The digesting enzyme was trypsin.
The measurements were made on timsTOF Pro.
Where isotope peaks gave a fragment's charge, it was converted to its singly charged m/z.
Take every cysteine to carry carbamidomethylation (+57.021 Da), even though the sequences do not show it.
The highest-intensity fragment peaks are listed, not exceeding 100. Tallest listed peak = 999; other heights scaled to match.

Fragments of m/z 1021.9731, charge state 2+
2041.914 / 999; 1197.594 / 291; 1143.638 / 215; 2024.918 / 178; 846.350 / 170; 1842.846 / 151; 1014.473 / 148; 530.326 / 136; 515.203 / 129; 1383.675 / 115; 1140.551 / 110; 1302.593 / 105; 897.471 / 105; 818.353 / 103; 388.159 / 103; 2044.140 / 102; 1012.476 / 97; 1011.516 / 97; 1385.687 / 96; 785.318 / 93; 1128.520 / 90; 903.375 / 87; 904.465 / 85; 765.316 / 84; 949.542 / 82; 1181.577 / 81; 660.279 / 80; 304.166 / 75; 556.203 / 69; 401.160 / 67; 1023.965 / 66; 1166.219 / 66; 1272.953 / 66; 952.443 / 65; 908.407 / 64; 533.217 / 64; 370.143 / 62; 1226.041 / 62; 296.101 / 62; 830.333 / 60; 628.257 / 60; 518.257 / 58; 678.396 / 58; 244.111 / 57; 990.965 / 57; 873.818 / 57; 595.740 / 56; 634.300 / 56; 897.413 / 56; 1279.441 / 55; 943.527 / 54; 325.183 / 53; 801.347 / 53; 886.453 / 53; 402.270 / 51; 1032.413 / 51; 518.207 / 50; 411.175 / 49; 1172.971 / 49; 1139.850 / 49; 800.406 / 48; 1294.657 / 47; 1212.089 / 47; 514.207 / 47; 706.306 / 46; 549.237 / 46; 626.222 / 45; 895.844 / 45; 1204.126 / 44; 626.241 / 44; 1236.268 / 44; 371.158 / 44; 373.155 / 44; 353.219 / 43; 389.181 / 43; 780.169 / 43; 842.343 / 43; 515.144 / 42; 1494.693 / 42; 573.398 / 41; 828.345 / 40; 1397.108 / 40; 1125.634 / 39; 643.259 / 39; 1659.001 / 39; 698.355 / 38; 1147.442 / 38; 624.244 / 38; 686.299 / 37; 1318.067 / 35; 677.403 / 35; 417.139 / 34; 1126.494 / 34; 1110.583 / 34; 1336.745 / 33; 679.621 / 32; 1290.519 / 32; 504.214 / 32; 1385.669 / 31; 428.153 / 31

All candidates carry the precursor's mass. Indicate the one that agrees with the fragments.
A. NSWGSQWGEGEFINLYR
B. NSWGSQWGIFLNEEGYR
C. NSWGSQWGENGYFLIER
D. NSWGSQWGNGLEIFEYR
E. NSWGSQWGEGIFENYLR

NSWGSQWGENGYFLIER, option C. A count of matched b and y ions gives 10 for A, 7 for B, 13 for C, 7 for D and 9 for E.

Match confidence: 99%
Assigned peaks: y2 (304.17) | b3 (388.16) | b4-NH3 (428.15) | b5-H2O (514.21) | y4 (530.33) | b6-NH3 (643.26) | b6 (660.28) | y5 (677.40) | a7 (818.35) | b7-H2O (828.35) | b7 (846.35) | y7 (897.47) | b8 (903.38) | y8 (1011.52) | b9 (1032.41) | y9 (1140.55) | y10 (1197.59) | y11 (1383.68) | y12-NH3 (1494.69)